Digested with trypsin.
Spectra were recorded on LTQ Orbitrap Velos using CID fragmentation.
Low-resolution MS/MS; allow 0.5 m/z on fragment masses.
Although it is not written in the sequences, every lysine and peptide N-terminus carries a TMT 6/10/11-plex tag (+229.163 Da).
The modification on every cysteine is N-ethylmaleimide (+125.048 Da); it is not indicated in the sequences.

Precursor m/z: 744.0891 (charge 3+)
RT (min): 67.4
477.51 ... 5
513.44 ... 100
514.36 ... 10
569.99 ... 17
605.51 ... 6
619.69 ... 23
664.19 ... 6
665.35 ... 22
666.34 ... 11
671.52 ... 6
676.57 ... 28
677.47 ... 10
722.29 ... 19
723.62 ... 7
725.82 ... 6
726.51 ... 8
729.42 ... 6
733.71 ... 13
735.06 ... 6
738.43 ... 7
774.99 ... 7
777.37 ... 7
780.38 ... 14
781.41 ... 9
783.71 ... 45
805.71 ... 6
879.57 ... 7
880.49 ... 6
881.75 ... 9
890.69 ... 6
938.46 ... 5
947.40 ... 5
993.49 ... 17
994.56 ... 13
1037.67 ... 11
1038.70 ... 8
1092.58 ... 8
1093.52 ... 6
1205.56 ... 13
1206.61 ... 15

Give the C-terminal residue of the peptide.
R, arginine.

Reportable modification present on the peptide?
No, none to report.

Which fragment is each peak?
513.44 b7++, 783.71 b12++, 676.57 b10++, 619.69 b9++, 665.35 y5, 993.49 y8, 569.99 b8++, 780.38 y6, 1205.56 y10, 994.56 y8 M+1, 666.34 y5 M+1, 781.41 y6 M+1, 1092.58 y9, 879.57 y7, 1093.52 y9 M+1, 725.82 b11++, 890.69 b14++

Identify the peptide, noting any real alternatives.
{"RPLQEGDIVNVDITLYR": "near certain, 99%"}

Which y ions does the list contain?
y5, y6, y7, y8, y9 and y10.

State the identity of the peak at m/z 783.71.
m/z 783.71 corresponds to b12++, i.e. the first 12 residues (RPLQEGDIVNVD), charge 2+.